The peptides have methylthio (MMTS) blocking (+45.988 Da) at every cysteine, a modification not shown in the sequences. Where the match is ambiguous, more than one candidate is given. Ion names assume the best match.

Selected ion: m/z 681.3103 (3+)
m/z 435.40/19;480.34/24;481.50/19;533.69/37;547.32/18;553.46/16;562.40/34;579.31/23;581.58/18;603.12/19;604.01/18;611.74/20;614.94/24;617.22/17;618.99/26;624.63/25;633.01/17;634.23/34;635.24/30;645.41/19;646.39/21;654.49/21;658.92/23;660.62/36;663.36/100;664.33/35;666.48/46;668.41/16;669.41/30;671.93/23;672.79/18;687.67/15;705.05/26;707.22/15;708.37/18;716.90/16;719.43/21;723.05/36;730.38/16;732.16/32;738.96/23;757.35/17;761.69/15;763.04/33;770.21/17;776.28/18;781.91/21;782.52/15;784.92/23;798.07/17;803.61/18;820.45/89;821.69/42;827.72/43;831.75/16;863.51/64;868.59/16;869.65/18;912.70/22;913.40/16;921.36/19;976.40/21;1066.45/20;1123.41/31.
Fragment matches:
820.45 y8
863.51 b17++
533.69 b10++
723.05 b6
660.62 y14++
634.23 y6
562.40 b11++
1123.41 b11
669.41 b13++
624.63 y13++
912.70 b18++
976.40 y10
1066.45 b10
611.74 b12++
776.28 b7-H2O
547.32 y5
581.58 y12++
617.22 y6-NH3
716.90 y15++
Top hit: MPCMTIASNAGVDASMVVAK - 0.99
Modified residues: only the fixed ones; Molecular formula: C83H144N22O27S5; Monoisotopic mass: 2040.9175 Da; Matched intensity: 35%; Backbone bonds with an ion: 12 of 19; Source protein: Heat shock protein 60 (BEMITA_LOCUS8461, A0A7S5HG04); Residues: 472-491

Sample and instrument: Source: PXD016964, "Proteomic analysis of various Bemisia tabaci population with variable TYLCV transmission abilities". Material from Bemisia tabaci was analysed. Recorded for this sample: material: whole adult insects; medium: cotton seedlings. Enzymatic digestion was performed using trypsin. Source instrument: LTQ Orbitrap Velos. Fragments were measured at unit resolution, so match them within 0.5 m/z.